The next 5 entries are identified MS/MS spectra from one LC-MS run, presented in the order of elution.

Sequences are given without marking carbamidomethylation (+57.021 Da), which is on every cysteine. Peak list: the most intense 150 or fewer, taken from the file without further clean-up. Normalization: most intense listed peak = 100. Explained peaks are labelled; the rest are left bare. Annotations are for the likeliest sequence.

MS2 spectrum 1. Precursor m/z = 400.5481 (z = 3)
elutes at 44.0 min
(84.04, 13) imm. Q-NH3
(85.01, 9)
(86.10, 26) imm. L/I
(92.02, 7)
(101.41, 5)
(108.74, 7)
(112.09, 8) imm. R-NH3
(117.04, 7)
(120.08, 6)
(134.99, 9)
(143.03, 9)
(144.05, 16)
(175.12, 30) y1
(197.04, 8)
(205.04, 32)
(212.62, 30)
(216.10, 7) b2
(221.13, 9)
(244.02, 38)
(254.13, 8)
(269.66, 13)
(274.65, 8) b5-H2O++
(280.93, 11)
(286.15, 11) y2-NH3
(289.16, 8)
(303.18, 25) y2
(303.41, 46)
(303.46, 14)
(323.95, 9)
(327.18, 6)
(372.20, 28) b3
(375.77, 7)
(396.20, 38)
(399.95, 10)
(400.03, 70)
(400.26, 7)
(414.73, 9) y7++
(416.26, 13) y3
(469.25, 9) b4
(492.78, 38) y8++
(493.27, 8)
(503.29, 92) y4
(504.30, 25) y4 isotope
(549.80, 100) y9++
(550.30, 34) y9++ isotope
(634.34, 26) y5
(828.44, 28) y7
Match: TNRPPMSLQR - confident, 99%

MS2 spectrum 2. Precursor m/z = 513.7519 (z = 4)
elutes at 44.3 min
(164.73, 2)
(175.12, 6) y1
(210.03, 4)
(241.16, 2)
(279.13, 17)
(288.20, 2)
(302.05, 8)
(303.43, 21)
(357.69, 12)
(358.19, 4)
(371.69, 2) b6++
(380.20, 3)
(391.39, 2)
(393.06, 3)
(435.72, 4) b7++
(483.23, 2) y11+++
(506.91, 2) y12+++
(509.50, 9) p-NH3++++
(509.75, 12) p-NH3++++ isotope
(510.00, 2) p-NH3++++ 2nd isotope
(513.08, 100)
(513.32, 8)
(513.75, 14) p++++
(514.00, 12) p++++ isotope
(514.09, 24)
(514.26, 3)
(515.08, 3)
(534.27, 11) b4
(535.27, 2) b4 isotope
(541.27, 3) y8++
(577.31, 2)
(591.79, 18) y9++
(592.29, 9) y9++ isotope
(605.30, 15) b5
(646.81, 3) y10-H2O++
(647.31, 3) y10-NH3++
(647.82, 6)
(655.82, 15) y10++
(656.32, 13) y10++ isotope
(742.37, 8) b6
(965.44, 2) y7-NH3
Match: FRTEAHQTVTCRFNER - probable, 90%

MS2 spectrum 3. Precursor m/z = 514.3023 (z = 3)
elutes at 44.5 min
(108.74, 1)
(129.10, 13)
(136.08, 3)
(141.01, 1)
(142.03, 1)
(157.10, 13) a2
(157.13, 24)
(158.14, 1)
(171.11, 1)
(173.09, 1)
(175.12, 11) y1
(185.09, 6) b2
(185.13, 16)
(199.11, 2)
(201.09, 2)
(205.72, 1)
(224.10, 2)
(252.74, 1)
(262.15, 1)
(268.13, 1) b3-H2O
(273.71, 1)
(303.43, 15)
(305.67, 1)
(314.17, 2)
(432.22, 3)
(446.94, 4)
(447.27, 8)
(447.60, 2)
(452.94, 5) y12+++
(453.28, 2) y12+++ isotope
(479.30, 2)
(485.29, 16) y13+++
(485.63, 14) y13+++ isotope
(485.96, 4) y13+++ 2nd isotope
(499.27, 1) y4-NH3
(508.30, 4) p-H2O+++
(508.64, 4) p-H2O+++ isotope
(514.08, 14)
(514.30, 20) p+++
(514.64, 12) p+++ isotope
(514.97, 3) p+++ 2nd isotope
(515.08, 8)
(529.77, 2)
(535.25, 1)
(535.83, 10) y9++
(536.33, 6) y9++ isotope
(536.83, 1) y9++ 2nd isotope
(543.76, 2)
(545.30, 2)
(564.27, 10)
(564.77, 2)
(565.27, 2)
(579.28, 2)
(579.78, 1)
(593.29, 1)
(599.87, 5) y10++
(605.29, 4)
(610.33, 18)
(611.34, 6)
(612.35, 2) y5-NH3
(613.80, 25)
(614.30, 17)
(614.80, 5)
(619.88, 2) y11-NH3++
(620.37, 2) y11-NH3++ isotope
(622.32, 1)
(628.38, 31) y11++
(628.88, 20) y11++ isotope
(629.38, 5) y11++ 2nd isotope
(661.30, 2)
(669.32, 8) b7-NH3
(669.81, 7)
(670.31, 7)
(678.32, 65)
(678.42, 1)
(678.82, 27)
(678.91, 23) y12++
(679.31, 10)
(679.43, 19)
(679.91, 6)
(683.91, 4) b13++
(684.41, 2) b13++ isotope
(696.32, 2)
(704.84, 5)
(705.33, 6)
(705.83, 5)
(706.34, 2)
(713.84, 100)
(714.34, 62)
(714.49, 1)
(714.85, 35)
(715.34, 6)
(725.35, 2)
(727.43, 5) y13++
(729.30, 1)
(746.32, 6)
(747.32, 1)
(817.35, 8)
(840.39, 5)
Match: SPTGKNTLLLQGRR - probable, 90%

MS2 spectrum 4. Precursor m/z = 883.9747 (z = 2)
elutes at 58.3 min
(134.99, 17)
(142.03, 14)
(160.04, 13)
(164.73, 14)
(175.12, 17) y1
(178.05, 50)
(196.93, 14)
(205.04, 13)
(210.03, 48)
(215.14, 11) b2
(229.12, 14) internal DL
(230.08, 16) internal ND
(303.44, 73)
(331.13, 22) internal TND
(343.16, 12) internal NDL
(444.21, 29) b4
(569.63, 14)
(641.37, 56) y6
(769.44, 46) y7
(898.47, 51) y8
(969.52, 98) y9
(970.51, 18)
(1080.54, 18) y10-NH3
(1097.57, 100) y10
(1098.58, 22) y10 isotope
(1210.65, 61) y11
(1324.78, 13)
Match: LTNDLLQAEQGPQALR - confident, 99%

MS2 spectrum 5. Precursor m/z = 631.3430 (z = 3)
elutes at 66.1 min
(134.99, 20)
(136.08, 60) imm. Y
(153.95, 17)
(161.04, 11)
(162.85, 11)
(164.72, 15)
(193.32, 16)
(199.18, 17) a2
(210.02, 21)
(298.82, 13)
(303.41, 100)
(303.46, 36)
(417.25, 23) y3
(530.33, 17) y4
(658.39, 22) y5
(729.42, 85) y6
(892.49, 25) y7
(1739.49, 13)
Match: LLAASIGADSTYAQLLER - probable, 90%

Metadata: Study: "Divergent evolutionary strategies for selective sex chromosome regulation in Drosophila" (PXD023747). Taxonomy: Drosophila virilis. Recorded for this sample: treatment: FLAG-only control pull-down; extract: anti-FLAG affinity purification, on-bead tryptic digest. The proteins were cleaved with trypsin. Run on Q Exactive HF, fragmented with HCD.